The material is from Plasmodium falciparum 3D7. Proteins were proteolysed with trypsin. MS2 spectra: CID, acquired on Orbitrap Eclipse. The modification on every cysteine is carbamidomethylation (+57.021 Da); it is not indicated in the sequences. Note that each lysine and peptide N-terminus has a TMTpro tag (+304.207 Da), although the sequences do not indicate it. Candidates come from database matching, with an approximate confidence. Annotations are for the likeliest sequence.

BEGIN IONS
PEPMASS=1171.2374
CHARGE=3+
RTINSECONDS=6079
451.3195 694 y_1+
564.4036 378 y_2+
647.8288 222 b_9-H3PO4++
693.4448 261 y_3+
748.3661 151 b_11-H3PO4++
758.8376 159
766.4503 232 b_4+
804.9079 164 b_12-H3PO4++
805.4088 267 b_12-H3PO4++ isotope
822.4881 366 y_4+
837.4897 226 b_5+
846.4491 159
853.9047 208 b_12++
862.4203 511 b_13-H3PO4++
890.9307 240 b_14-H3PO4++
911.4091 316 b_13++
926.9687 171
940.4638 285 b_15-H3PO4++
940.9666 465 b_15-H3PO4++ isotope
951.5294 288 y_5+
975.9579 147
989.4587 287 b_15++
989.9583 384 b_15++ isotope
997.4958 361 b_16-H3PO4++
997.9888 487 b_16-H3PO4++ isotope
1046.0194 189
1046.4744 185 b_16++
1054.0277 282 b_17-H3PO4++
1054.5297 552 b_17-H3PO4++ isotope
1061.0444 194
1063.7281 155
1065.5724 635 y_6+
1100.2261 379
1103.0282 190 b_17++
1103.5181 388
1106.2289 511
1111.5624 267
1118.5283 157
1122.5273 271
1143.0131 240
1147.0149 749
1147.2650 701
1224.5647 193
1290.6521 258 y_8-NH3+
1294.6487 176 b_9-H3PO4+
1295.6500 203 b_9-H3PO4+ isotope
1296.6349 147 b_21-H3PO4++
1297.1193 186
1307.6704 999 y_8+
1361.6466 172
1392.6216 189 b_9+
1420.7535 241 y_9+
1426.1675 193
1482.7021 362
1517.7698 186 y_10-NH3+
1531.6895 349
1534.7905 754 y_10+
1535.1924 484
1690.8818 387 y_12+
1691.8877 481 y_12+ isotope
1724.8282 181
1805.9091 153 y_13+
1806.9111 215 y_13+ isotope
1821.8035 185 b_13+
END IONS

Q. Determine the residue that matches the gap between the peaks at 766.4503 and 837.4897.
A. Subtraction gives 71.0394, which matches the residue mass of alanine (A) (71.0371).

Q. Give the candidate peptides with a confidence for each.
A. PHLNACLS(+79.97)DSNIDGVNINQNEEELK
ID confidence: fairly high

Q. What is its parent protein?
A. Uncharacterized protein (PF3D7_0822900, Q8IB63), residues 445 to 469.

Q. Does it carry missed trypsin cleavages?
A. Missed sites: 0.

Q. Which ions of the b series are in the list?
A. b4, b5, b9, b12, b13, b15, b16 and b17.